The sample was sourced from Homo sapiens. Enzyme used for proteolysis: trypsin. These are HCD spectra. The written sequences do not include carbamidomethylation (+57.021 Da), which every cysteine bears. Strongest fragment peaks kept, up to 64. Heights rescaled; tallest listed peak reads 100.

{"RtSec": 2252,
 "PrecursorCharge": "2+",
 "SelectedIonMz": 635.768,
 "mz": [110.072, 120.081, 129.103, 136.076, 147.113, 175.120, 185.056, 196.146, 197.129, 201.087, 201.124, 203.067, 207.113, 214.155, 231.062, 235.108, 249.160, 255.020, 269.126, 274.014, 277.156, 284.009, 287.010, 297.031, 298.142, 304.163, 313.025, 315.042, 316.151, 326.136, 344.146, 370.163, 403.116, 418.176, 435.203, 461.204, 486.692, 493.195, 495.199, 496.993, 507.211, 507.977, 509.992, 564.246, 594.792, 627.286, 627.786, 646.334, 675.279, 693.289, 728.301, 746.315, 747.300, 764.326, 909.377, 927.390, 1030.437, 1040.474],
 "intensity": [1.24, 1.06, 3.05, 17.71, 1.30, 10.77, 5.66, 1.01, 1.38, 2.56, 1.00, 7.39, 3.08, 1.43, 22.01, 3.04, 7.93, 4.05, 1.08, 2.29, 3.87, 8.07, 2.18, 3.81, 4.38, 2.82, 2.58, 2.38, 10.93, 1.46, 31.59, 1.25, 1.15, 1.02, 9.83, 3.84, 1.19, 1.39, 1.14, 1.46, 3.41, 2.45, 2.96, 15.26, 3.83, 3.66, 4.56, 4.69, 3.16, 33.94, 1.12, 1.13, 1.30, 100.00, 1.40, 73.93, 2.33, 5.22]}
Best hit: DDLYAEQ(deam)MER (99%)
Modifications: deamidation on Q7
Chemical formula: C52H79N13O22S
Calculated monoisotopic mass: 1269.5183 Da
Intensity explained: 82%
Bond coverage: 8 of 9
Protein's organism: Homo sapiens
Precursor neutral mass: 1269.521 Da
Order taken from the database: none
Peak assignments: immonium Y 136.076 | y1 175.120 | internal-AE 201.087 | a2 203.067 | internal-YA-CO 207.113 | b2 231.062 | internal-YA 235.108 | internal-LY-CO 249.160 | internal-LY 277.156 | y2 304.163 | a3 316.151 | b3-H2O 326.136 | b3 344.146 | y3-NH3 418.176 | y3 435.203 | internal-YAEQ(deam) 493.195 | b4 507.211 | y4 564.246 | y5-H2O 675.279 | y5 693.289 | y6-H2O 746.315 | y6-NH3 747.300 | y6 764.326 | y7-H2O 909.377 | y7 927.390 | y8 1040.474